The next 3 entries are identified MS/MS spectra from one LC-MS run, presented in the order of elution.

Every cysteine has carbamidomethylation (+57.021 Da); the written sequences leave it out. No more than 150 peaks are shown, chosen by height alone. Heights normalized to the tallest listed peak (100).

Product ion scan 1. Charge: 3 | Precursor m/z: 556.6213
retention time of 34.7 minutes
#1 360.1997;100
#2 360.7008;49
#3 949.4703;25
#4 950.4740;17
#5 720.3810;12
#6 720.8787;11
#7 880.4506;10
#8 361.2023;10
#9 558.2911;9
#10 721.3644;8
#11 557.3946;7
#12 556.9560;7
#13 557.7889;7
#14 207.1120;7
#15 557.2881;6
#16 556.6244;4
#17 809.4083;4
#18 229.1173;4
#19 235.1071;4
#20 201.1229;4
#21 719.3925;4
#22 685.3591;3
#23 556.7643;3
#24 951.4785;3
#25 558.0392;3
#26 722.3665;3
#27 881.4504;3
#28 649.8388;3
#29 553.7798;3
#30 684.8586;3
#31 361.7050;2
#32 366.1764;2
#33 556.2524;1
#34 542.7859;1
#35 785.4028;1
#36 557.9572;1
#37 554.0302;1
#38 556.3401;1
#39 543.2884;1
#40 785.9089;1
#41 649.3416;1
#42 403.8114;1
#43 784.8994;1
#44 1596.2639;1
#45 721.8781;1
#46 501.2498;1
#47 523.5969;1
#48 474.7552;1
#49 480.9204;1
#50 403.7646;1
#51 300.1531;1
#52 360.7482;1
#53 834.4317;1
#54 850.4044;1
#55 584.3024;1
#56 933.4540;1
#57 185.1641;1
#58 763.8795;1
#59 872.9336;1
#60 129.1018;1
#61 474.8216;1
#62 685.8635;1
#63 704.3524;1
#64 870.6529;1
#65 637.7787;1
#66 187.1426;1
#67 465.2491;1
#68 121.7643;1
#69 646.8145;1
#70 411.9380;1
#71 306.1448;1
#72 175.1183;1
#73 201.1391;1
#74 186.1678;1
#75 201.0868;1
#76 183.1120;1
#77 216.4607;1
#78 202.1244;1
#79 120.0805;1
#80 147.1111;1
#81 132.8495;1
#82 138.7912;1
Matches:
  VEAANVHIDPRFSGR - good
Bonds covered: 8 of 14
What each peak is: y1 at 175.12, y6 at 719.39, y6++ at 360.20, y9++ at 542.79, y11++ at 649.34, y12++ at 684.86, y13++ at 720.38, y14++ at 784.90, b2 at 229.12, b3 at 300.15, b6 at 584.30, b7 at 721.36, b9 at 949.47, y8-H2O++ at 465.25, a2 at 201.12, prec+++ at 556.62, prec++ at 834.43, internal EA at 201.09, internal FS-CO at 207.11, internal FS at 235.11, internal HID at 366.18, imm. F at 120.08, a2 13C at 202.12, y6++ 13C at 360.70, y6++ 13C2 at 361.20, y6++ 13C3 at 361.71, y9++ 13C at 543.29, prec+++ 13C at 556.96, prec+++ 13C2 at 557.29, y12++ 13C at 685.36, y12++ 13C2 at 685.86, y13++ 13C at 720.88, b7 13C at 722.37, y14++ 13C at 785.40, y14++ 13C2 at 785.91, b9 13C at 950.47, b9 13C2 at 951.48

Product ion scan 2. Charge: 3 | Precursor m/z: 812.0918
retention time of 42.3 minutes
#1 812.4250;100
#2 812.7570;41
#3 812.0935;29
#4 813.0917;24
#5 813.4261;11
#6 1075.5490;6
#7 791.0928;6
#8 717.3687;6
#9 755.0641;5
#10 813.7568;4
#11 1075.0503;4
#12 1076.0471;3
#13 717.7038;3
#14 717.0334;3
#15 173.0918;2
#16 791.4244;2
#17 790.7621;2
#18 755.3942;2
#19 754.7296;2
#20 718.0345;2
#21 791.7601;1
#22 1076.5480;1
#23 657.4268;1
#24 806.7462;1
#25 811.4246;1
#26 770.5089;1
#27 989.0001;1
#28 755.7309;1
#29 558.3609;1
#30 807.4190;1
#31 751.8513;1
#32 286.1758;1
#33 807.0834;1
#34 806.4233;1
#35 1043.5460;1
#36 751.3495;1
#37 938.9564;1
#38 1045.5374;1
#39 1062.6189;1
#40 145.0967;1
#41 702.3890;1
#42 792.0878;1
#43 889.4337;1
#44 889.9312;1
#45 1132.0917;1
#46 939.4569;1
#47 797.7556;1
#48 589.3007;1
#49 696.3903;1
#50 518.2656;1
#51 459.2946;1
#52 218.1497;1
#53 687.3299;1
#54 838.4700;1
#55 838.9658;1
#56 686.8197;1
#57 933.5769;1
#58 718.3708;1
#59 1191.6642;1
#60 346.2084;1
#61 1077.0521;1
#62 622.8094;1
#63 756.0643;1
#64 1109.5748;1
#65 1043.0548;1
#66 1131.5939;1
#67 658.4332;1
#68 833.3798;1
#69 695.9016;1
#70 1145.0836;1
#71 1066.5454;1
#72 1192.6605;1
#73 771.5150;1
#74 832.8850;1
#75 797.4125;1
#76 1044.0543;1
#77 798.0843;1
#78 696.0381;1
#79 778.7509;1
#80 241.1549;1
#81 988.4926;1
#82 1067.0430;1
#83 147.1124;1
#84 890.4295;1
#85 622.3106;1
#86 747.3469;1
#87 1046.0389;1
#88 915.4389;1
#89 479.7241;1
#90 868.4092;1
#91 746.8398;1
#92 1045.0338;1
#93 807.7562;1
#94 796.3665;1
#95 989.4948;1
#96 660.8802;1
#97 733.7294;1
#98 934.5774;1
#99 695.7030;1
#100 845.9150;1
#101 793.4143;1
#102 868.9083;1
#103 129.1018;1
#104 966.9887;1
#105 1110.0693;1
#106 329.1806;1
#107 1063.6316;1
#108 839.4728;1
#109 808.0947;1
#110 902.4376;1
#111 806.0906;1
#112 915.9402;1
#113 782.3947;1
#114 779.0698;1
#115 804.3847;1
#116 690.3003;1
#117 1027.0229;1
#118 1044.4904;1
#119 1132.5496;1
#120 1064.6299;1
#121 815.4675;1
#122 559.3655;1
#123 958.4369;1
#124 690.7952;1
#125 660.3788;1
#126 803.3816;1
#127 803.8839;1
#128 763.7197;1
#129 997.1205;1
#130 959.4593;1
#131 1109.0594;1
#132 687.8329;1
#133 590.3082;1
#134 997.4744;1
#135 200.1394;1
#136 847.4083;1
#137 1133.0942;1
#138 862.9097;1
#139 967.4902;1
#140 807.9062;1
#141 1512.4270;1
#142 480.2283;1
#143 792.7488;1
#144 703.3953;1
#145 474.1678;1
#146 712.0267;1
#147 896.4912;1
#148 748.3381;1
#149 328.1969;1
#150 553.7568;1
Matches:
  TALPNM[Oxidation]DREAKEEYLVVIQAK - firm
Bonds covered: 16 of 20
What each peak is: y1 at 147.11, y2 at 218.15, y3 at 346.21, y4 at 459.29, y5 at 558.36, y6 at 657.43, y7 at 770.51, y8 at 933.58, y9 at 1062.62, y10 at 1191.66, y11++ at 660.38, y12++ at 695.90, y14++ at 838.47, y18++ at 1075.05, y18+++ at 717.03, y19++ at 1131.59, y19+++ at 754.73, b2 at 173.09, b3 at 286.18, b8 at 915.44, b9 at 1044.49, b11++ at 622.31, b12++ at 686.82, b13++ at 751.35, b14++ at 832.89, b15++ at 889.43, b16++ at 938.96, b17++ at 988.49, b18++ at 1045.03, b19++ at 1109.06, y1-H2O at 129.10, y2-H2O at 200.14, y3-H2O at 328.20, y3-NH3 at 329.18, y18-CH4SO++ at 1043.05, y18-NH3++ at 1066.55, a2 at 145.10, prec-CH4SO+++ at 790.76, prec-H2O+++ at 806.09, prec-NH3+++ at 806.42, prec+++ at 812.09, internal PNM[Oxidation]D at 474.17, y5 13C at 559.37, b11++ 13C at 622.81, y6 13C at 658.43, y18+++ 13C at 717.37, y18+++ 13C2 at 717.70, y18+++ 13C3 at 718.03, b13++ 13C at 751.85, y19+++ 13C at 755.06, y19+++ 13C2 at 755.39, y19+++ 13C3 at 755.73, y7 13C at 771.52, b14++ 13C at 833.38, y14++ 13C at 838.97, y14++ 13C2 at 839.47, b15++ 13C at 889.93, b15++ 13C2 at 890.43, y8 13C at 934.58, b16++ 13C at 939.46, b18++ 13C at 1045.54, b18++ 13C2 at 1046.04, y9 13C at 1063.63, y9 13C2 at 1064.63, y18-NH3++ 13C at 1067.04, y18++ 13C at 1075.55, y18++ 13C2 at 1076.05, y18++ 13C3 at 1076.55, y19++ 13C at 1132.09, y10 13C at 1192.66

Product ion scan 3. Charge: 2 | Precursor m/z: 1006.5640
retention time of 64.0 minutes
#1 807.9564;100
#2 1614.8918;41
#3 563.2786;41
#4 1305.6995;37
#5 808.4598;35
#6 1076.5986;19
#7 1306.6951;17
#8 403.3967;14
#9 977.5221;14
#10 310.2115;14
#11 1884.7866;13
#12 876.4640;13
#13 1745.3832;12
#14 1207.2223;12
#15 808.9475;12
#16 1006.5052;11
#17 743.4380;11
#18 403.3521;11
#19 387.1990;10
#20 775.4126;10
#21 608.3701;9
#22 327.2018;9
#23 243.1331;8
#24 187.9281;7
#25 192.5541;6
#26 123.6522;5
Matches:
  [Acetyl]-LLEPLVTQVTTLVNTNSK - good
Bonds covered: 7 of 17
What each peak is: y5 at 563.28, y8 at 876.46, y9 at 977.52, y10 at 1076.60, y12 at 1305.70, y15 at 1614.89, y15++ at 807.96, b5 at 608.37, internal LE at 243.13, internal PLV at 310.21, internal LVN at 327.20, y15++ 13C at 808.46, y12 13C at 1306.70

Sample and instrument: The sample originates from Homo sapiens. For digestion, trypsin was used. How were the ions fragmented? By HCD.